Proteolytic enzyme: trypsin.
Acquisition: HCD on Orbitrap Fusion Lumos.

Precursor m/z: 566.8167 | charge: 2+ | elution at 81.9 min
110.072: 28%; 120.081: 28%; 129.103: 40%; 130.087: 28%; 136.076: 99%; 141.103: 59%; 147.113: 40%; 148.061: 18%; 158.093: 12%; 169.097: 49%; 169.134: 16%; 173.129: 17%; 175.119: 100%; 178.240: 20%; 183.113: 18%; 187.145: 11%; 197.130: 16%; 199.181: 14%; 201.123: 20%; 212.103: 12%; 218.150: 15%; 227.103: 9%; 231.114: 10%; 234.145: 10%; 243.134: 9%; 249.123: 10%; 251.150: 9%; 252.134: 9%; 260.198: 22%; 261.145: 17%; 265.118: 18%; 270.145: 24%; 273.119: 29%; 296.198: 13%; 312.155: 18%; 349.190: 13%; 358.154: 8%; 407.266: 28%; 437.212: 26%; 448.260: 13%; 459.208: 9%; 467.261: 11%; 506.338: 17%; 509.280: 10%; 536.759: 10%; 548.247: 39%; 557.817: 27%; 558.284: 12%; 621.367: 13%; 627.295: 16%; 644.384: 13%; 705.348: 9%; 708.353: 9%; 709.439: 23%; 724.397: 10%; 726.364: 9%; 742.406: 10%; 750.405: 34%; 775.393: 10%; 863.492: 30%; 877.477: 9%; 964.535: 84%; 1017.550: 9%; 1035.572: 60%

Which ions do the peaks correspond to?
147.113 (y1 +K), 260.198 (y2 +L), 407.266 (y3 +F), 506.338 (y4 +V), 621.367 (y5 +D), 750.405 (y6 +E), 863.492 (y7 +L), 964.535 (y8 +T), 1035.572 (y9 +A), 169.097 (b2 +PA), 270.145 (b3 +T), 627.295 (b6 +LED), 726.364 (b7 +V), 129.103 (y1-H2O), 130.087 (y1-NH3), 509.280 (y9-H2O 2+), 252.134 (b3-H2O), 708.353 (b7-H2O), 141.103 (a2), 557.817 (p-H2O 2+), 243.134 (int. LE), 459.208 (int. TLED), 120.081 (imm F)

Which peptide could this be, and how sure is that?
PATLEDVFLK
Estimated confidence: 0.99

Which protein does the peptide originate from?
ABC transporter related protein (Moth_0874, Q2RK48), residues 296 to 305 (shared; other genes: 2).

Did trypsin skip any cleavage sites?
There are none.

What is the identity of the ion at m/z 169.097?
That peak, m/z 169.097, is b2: the first 2 residues (PA), charge 1+.

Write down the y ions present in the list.
y1, y2, y3, y4, y5, y6, y7, y8 and y9.